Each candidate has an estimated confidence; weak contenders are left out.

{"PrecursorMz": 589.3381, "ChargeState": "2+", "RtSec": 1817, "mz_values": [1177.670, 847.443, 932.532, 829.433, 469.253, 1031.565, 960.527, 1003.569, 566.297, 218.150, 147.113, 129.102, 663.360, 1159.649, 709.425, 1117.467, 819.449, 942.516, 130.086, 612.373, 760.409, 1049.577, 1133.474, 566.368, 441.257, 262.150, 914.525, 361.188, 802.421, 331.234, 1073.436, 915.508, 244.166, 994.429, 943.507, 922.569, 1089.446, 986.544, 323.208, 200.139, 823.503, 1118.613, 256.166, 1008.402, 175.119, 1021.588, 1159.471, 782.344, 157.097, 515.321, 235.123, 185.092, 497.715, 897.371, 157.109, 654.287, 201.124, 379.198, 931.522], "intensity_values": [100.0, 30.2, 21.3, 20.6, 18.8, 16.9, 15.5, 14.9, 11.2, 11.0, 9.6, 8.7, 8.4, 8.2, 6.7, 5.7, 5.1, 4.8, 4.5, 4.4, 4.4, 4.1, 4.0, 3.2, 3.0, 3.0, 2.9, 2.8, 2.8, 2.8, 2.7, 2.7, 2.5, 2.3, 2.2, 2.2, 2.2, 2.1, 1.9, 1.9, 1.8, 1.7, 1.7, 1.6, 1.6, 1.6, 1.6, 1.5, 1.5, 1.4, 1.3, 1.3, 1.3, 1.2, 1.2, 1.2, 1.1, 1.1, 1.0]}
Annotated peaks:
| m/z | ion |
|---|---|
| 147.113 | y1 +K |
| 218.150 | y2 +A |
| 331.234 | y3 +L |
| 515.321 | y5 +PS |
| 612.373 | y6 +P |
| 709.425 | y7 +P |
| 469.253 | b4 |
| 663.360 | b6 +PP |
| 760.409 | b7 +P |
| 847.443 | b8 +S |
| 960.527 | b9 +L |
| 1031.565 | b10 +A |
| 129.102 | y1-H2O |
| 130.086 | y1-NH3 |
| 200.139 | y2-H2O |
| 201.124 | y2-NH3 |
| 829.433 | b8-H2O |
| 942.516 | b9-H2O |
| 943.507 | b9-NH3 |
| 441.257 | a4 |
| 819.449 | a8 |
| 932.532 | a9 |
| 1003.569 | a10 |
| 1177.670 | precursor |
| 185.092 | PS internal |
| 379.198 | PPPS internal |
First choice: RPSQPPPSLAK
Estimated confidence: confident, 99%
Lower-ranked matches: none close
Precursor error: +0.1 ppm
Cleavages seen: 7 of 10
Measured neutral mass: 1176.662 Da
Likely co-fragmented peptide: GVVVEKPPKPK/2 at m/z 589.37, with b2 157.097, y2 244.166, b3 256.166, y5 566.368, y7 823.503, y8 922.569

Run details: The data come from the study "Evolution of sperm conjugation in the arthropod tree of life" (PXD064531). Recorded for this sample: organism: Cuerna striata; material: spermatostyles (pooled from several males); extract: SDS-PAGE gel slice, in-gel tryptic digest; fraction: gel slice 4. The peptides come from proteins digested with trypsin. For these measurements the instrument was Orbitrap Fusion Lumos.